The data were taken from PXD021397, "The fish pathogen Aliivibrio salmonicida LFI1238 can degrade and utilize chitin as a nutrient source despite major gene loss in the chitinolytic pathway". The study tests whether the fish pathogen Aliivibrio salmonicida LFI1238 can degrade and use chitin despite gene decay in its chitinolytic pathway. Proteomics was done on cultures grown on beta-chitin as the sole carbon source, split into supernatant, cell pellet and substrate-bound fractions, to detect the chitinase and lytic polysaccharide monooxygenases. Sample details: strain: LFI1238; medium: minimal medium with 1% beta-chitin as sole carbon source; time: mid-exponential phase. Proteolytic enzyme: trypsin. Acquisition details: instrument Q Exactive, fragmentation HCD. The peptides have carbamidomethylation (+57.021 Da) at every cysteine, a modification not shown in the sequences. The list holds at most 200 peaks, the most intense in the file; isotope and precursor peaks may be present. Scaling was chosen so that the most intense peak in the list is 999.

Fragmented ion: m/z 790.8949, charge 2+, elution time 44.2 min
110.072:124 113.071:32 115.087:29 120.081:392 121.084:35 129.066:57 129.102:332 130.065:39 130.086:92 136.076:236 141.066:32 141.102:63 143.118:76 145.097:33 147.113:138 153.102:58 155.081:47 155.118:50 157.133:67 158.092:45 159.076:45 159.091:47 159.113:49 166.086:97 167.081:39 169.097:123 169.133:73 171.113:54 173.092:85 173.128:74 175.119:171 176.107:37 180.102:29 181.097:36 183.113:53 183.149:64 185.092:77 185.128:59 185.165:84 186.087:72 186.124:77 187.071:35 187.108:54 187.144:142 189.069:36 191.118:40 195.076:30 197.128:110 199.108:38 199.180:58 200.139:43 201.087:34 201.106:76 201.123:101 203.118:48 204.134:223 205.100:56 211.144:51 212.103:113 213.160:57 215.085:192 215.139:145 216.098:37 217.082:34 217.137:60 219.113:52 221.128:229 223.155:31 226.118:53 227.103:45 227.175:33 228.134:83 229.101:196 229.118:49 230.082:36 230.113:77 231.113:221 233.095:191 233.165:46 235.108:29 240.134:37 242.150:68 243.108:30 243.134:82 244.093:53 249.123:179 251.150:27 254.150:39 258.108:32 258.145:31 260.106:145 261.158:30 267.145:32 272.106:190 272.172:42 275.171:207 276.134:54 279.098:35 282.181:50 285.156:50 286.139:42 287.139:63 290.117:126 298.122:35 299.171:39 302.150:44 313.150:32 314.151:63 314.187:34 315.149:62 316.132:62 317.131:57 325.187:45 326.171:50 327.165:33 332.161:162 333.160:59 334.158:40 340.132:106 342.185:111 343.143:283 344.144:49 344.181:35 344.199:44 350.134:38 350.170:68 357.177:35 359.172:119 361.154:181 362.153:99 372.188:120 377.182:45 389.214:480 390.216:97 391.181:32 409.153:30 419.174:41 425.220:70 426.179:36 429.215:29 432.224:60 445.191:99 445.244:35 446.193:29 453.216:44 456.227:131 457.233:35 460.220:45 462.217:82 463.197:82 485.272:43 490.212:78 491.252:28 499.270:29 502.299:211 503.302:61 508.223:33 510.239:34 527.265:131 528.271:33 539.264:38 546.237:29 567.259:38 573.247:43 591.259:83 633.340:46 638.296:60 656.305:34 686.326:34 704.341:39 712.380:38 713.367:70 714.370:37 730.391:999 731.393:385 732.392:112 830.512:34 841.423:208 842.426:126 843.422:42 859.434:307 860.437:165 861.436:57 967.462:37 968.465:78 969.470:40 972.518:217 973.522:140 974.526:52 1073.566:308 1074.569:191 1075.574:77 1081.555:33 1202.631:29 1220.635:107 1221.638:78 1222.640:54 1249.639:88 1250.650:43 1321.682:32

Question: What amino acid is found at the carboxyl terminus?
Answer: It is lysine (K).

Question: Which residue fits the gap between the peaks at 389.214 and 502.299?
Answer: It works out to 113.085, which fits leucine or isoleucine (L/I) (residue mass 113.084).

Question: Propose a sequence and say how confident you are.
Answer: AGMTFTIEPMINAGK [99%]

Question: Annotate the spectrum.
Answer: 147.113 y(1) | 204.134 y(2) | 275.171 y(3) | 389.214 y(4) | 502.299 y(5) | 633.340 y(6) | 730.391 y(7) | 859.434 y(8) | 972.518 y(9) | 1073.566 y(10) | 1220.635 y(11) | 1321.682 y(12) | 129.066 b(2) | 260.106 b(3) | 361.154 b(4) | 508.223 b(5) | 129.102 y(1)-H2O | 130.086 y(1)-NH3 | 186.124 y(2)-H2O | 187.108 y(2)-NH3 | 258.145 y(3)-NH3 | 372.188 y(4)-NH3 | 485.272 y(5)-NH3 | 713.367 y(7)-NH3 | 841.423 y(8)-H2O | 1202.631 y(11)-H2O | 343.143 b(4)-H2O | 490.212 b(5)-H2O | 591.259 b(6)-H2O | 704.341 b(7)-H2O | 333.160 a(4) | 158.092 int(NA-CO) | 186.087 int(NA) | 187.144 int(TI-CO) | 189.069 int(GM) | 197.128 int(TI-H2O) | 199.108 int(EP-CO) | 200.139 int(IN-CO) | 201.106 int(PM-CO) | 205.100 int(MT-CO) | 215.085 int(MT-H2O) | 215.139 int(TI) | 221.128 int(TF-CO) | 227.103 int(EP) | 228.134 int(IN) | 229.101 int(PM) | 231.113 int(TF-H2O) | 233.095 int(MT) | 243.108 int(NAG) | 243.134 int(IE) | 249.123 int(TF) | 272.106 int(GMT-H2O) | 290.117 int(GMT) | 299.171 int(INA) | 326.171 int(TIE-H2O) | 332.161 int(TFT-H2O) | 342.185 int(PMI) | 344.181 int(TIE) | 350.170 int(TFT) | 359.172 int(MIN) | 456.227 int(PMIN) | 491.252 int(FTIE) | 527.265 int(PMINA) | 120.081 F immonium | 121.084 F immonium iso1 | 344.144 b(4)-H2O iso1 | 362.153 b(4) iso1 | 390.216 y(4) iso1 | 457.233 int(PMIN) iso1 | 503.302 y(5) iso1 | 528.271 int(PMINA) iso1 | 714.370 y(7)-NH3 iso1 | 731.393 y(7) iso1 | 732.392 y(7) iso2 | 842.426 y(8)-H2O iso1 | 843.422 y(8)-H2O iso2 | 860.437 y(8) iso1 | 861.436 y(8) iso2 | 973.522 y(9) iso1 | 974.526 y(9) iso2 | 1074.569 y(10) iso1 | 1075.574 y(10) iso2 | 1221.638 y(11) iso1 | 1222.640 y(11) iso2

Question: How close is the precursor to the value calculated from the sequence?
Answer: The deviation from the calculated m/z of 790.8942 is +0.9 ppm.

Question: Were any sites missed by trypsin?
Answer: No.